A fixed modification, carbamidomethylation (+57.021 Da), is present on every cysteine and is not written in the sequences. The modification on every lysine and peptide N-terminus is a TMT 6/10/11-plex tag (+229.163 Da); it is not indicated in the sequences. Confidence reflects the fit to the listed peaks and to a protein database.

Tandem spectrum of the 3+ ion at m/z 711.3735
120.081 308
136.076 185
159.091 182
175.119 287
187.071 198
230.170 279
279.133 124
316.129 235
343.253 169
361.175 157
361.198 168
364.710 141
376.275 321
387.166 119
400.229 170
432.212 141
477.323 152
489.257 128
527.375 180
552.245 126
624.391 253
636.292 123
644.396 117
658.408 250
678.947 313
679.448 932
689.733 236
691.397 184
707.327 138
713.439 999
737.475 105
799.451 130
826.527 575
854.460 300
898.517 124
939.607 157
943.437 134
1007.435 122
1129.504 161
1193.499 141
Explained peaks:
- y(1)+ +R, 175.119
- y(2)+ +W, 361.198
- y(3)+ +Q, 489.257
- y(4)+ +M[+15.9949], 636.292
- y(5)+ +A, 707.327
- y(8)+ +GDQ, 1007.435
- y(10)+ +GE, 1193.499
- b(1)+ +I, 343.253
- b(3)+ +AI, 527.375
- b(5)+ +AD, 713.439
- b(6)+ +L, 826.527
- b(7)+ +L, 939.607
- y(8)-CH4SO+, 943.437
- y(10)-CH4SO+, 1129.504
- W immonium, 159.091
- tag ion, 230.170
Sequence: IAIADLLGEGDQAM[+15.9949]QWR
Conf.: confident
Also possible: n/a
Elemental formula: C90[13C]4H151N24[15N]O29S; Mass error: +2.4 ppm; Matched intensity: 43%; Cleavages seen: 11 of 16; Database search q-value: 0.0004; Observed mass: 2131.099 Da; Termini: one end was not made by the enzyme

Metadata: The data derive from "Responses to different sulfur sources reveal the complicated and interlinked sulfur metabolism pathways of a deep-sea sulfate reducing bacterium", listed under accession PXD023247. Sample: Oceanidesulfovibrio marinus. Sample conditions: run type: fraction series; strain: CS1; material: cells. The peptides come from proteins digested with trypsin. Instrument: Q Exactive Plus; fragmentation: HCD.